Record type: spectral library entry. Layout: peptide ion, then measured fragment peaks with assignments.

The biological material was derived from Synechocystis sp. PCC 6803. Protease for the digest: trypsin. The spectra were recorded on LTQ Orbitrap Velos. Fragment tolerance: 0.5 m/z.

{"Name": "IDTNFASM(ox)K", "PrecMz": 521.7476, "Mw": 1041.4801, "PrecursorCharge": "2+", "peak_list": [[166.18,1.2],[182.10,1.4],[183.09,3.8],[200.11,5.4],[201.16,2.3],[229.18,5.0,"b(2)"],[257.36,1.5],[275.37,1.2],[282.17,1.1],[283.22,1.7],[330.45,1.4],[381.51,5.7],[388.55,5.2],[389.59,2.0],[393.51,2.6],[408.17,6.8],[426.43,1.9],[452.38,8.4,"y(4)"],[486.46,5.3],[489.96,4.1],[503.45,6.5],[504.30,23.2],[504.96,13.6],[512.95,100.0,"precursor-H2O(2+)"],[513.76,4.8],[556.32,2.1],[574.27,1.5],[591.35,2.6,"b(5)"],[599.29,5.7,"y(5)"],[600.39,4.2],[601.50,1.1],[645.30,1.3],[655.39,2.8],[662.35,2.2,"b(6)"],[675.37,1.3],[713.28,4.8,"y(6)"],[714.42,1.3,"y(6) 13C"],[729.48,1.5],[768.49,1.2],[774.40,1.0],[786.58,3.0],[787.57,1.3],[814.42,19.1,"y(7)"],[815.43,6.9,"y(7) 13C"],[843.53,31.5],[844.51,12.1],[859.44,4.9],[860.45,2.7],[895.52,1.8],[896.48,4.1,"b(8)"],[897.59,1.3,"b(8) 13C"],[912.45,1.2],[929.42,4.9,"y(8)"],[930.41,3.0,"y(8) 13C"]]}
Match confidence: 0.99

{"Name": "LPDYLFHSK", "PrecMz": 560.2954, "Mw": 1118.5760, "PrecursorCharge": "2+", "peak_list": [[183.16,1.4,"a(2)"],[211.25,1.5],[213.11,1.6],[234.25,3.4,"y(2)"],[251.22,1.5],[326.59,2.4],[353.66,1.0],[371.57,3.2],[376.54,1.0],[446.43,2.1,"y(7)-H2O(2+)"],[455.53,9.0,"y(7)(2+)"],[461.36,3.3,"a(4)"],[489.29,4.2,"b(4)"],[494.98,11.5,"y(8)-H2O(2+)"],[503.94,100.0,"y(8)(2+)"],[504.78,10.9],[518.31,7.7,"y(4)"],[542.48,11.3],[543.26,4.2],[551.41,35.6,"precursor-H2O(2+)"],[552.25,3.2],[574.40,1.6],[602.37,2.5,"b(5)"],[631.40,6.8,"y(5)"],[632.40,2.9,"y(5) 13C"],[749.50,1.1,"b(6)"],[773.50,1.3],[794.46,7.6,"y(6)"],[795.51,3.0,"y(6) 13C"],[796.54,1.1],[886.42,3.4,"b(7)"],[887.50,1.7,"b(7) 13C"],[892.52,1.2],[909.46,13.5,"y(7)"],[910.49,7.2,"y(7) 13C"],[911.48,2.2],[973.52,2.3,"b(8)"],[1006.56,5.4,"y(8)"],[1007.47,3.6,"y(8) 13C"]]}
Match confidence: 0.99

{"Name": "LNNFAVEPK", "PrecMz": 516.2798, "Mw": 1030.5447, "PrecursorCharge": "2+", "peak_list": [[169.11,1.0],[175.12,1.7],[183.16,3.1],[194.17,2.5],[200.13,1.9],[209.17,1.5],[211.06,6.5,"b(2)-NH3"],[226.38,2.6],[227.32,2.2],[228.20,30.3,"b(2)"],[229.10,3.7],[234.01,1.2],[242.18,1.5],[244.19,32.7,"y(2)"],[245.15,2.6],[262.16,4.0],[314.28,1.6,"a(3)"],[324.58,2.9],[342.41,9.6,"b(3)"],[343.24,4.7],[355.52,43.5],[356.54,6.5],[373.56,59.2],[374.44,5.9],[376.52,5.2],[403.07,6.0],[427.41,4.3],[444.26,6.5],[472.38,35.2,"y(4)"],[473.39,11.2,"y(4) 13C"],[489.33,31.4,"b(4)"],[490.35,10.8,"b(4) 13C"],[498.65,28.3],[499.44,65.2],[507.56,92.3,"precursor-H2O(2+)"],[508.28,19.5],[543.32,95.1,"y(5)"],[544.31,22.4,"y(5) 13C"],[560.38,7.8,"b(5)"],[561.32,3.1,"b(5) 13C"],[625.30,25.6],[626.36,9.4],[631.44,2.7,"a(6)"],[642.34,26.4,"b(6)-NH3"],[643.35,9.2,"b(6)-NH3 13C"],[659.40,29.5,"b(6)"],[660.44,9.1,"b(6) 13C"],[690.42,36.1,"y(6)"],[691.44,15.4,"y(6) 13C"],[753.39,2.6],[754.53,5.8],[771.42,24.0,"b(7)-NH3"],[772.39,9.7,"b(7)-NH3 13C"],[787.49,4.6,"y(7)-NH3"],[788.45,17.5,"b(7)"],[789.50,6.4,"b(7) 13C"],[804.47,100.0,"y(7)"],[805.47,32.3,"y(7) 13C"],[884.46,1.5],[885.55,1.4],[901.51,2.3,"y(8)-NH3"],[918.60,12.9,"y(8)"],[919.50,7.6,"y(8) 13C"],[929.52,6.8],[930.60,3.3]]}
Match confidence: 0.99

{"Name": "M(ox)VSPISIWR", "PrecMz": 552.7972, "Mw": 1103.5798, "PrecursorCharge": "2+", "peak_list": [[167.05,1.1],[175.15,1.4],[183.22,6.9],[184.18,3.0],[187.13,1.2],[195.06,1.6],[197.16,1.6],[207.07,1.5],[208.18,1.2],[209.25,2.7],[210.12,3.0],[211.27,1.1],[212.09,1.6],[213.19,3.4],[215.06,1.3],[219.17,20.1,"a(2)"],[220.15,2.1],[221.13,6.8],[222.18,2.3],[223.11,4.8],[225.14,1.7],[227.20,2.1],[230.22,1.2],[231.94,1.6],[233.34,1.4],[235.06,1.1],[242.37,1.9],[247.21,35.9,"b(2)"],[248.35,5.0],[249.17,1.8],[270.36,3.4],[295.42,6.2],[313.84,5.0],[334.45,32.3,"b(3)"],[335.46,7.1],[350.55,10.1],[351.32,6.6],[361.56,23.6,"y(2)"],[370.41,7.4],[371.50,8.7],[421.47,12.1],[469.49,9.9],[477.53,12.2],[478.52,38.5],[520.92,44.7],[530.39,18.6],[534.24,64.6],[535.25,73.2],[540.34,27.4],[542.96,27.7],[543.99,71.0,"precursor-H2O(2+)"],[561.31,18.1,"y(4)"],[617.54,5.5],[631.20,6.2,"b(6)"],[641.37,5.0],[644.23,4.2],[654.57,8.3],[674.61,5.6,"y(5)"],[698.40,16.9],[699.40,13.9],[700.46,6.2],[706.79,5.3],[720.61,10.0],[736.74,6.6],[744.48,10.9,"b(7)"],[771.54,100.0,"y(6)"],[772.52,45.7,"y(6) 13C"],[828.52,2.4],[840.54,2.9,"y(7)-H2O"],[842.57,6.9],[858.53,90.5,"y(7)"],[859.53,38.8,"y(7) 13C"],[860.46,4.0],[875.41,1.8],[886.35,1.8],[930.39,7.0,"b(8)"],[931.57,2.8,"b(8) 13C"],[937.54,2.7],[938.52,4.2],[955.59,3.6],[956.48,3.5],[957.64,2.1],[994.91,1.5],[1045.48,1.0],[1067.60,3.5]]}
Match confidence: 0.99